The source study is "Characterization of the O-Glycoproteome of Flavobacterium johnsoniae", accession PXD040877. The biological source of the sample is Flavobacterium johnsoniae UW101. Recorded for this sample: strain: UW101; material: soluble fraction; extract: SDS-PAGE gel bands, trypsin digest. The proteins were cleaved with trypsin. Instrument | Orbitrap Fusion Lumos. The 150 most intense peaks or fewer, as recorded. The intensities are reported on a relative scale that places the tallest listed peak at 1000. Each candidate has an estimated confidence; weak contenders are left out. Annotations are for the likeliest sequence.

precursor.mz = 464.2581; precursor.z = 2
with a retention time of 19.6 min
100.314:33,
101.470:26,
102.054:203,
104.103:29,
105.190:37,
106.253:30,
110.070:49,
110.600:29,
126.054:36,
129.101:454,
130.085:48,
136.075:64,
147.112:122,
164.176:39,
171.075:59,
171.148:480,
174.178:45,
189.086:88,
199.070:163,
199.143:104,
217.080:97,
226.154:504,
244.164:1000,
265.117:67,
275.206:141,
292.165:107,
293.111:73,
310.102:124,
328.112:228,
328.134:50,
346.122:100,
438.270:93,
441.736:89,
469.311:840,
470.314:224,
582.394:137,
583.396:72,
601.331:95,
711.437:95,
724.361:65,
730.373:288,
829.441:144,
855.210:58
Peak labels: y1 = 147.11, y2 = 244.16, y4 = 469.31, y5 = 582.39, y6 = 711.44, b2 = 217.08, b3 = 346.12, y1-H2O = 129.10, y1-NH3 = 130.09, y2-H2O = 226.15, b2-H2O = 199.07, b3-H2O = 328.11, a1 = 102.05, a2 = 189.09, y4 M+1 = 470.31, y5 M+1 = 583.40
Candidate sequences:
1. ESEIPKPK | near certain
Mods: none
Molecular formula: C41H70N10O14
Error: -6.1 ppm
Bond coverage: 5 of 7
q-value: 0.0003
Taxon: Flavobacterium johnsoniae
Order taken from the database: E1-S2, P5-K6
Another precursor seems to contribute: VVEYYKK [z=2] - b2 = 199.14, y2 = 275.21, y3 = 438.27, y4 = 601.33, y5 = 730.37, y6 = 829.44